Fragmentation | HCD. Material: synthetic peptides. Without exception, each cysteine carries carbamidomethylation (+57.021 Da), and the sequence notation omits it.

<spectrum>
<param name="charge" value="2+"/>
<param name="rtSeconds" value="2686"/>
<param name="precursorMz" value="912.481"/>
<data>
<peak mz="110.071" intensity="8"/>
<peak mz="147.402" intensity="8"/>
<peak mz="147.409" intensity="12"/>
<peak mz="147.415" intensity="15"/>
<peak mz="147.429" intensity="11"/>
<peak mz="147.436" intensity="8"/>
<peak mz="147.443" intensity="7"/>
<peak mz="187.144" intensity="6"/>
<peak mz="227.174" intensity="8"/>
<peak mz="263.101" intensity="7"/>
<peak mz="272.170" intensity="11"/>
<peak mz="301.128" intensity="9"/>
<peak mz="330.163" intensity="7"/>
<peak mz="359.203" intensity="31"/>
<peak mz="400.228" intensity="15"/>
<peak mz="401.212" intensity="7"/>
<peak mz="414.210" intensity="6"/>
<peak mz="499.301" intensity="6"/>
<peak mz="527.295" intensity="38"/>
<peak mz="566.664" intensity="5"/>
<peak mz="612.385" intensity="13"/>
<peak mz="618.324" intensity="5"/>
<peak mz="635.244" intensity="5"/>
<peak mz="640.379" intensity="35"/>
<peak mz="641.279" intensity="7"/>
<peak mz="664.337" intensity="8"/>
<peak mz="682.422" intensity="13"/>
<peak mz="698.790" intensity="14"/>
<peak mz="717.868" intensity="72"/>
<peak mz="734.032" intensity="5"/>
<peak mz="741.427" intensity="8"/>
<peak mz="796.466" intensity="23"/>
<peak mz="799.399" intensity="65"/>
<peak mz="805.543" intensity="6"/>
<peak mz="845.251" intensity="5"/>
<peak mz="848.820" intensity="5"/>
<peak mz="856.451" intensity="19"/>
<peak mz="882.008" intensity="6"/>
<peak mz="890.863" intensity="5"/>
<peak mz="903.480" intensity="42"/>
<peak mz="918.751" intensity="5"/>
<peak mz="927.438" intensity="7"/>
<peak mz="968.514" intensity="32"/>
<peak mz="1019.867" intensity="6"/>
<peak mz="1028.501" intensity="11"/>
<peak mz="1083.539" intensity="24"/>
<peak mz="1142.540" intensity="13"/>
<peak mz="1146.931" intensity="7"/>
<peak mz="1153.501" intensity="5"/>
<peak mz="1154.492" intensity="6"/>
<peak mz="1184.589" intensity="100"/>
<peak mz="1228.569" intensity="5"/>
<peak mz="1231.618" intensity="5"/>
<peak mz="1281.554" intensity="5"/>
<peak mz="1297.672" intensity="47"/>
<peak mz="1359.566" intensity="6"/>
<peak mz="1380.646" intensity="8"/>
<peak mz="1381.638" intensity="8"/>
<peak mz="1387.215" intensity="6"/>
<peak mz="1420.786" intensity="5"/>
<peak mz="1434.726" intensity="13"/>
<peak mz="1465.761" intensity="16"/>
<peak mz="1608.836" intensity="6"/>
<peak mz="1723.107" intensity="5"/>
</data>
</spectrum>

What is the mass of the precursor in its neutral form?
Mass (neutral) 1822.947 Da, computed as (m/z − 1.00728) × 2.

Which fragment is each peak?
  272.170 y2
  359.203 y3
  682.422 y6
  796.466 y7
  968.514 y9
  1083.539 y10
  1184.589 y11
  1297.672 y12
  1434.726 y13
  717.868 y13 2+
  799.399 y14 2+
  227.174 b2
  527.295 b4
  640.379 b5
  741.427 b6
  856.451 b7
  1028.501 b9
  1142.540 b10
  1465.761 b13
  499.301 a4
  612.385 a5
  903.480 prec-H2O 2+
  301.128 int. YH
  330.163 int. ITD
  414.210 int. LYH
  110.071 immonium H

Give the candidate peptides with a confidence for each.
LLYHITDGDNPLLSPR, high, 99%

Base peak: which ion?
The peak at m/z 1184.589 comes from y11, that is, the last 11 residues (TDGDNPLLSPR), charge 1+.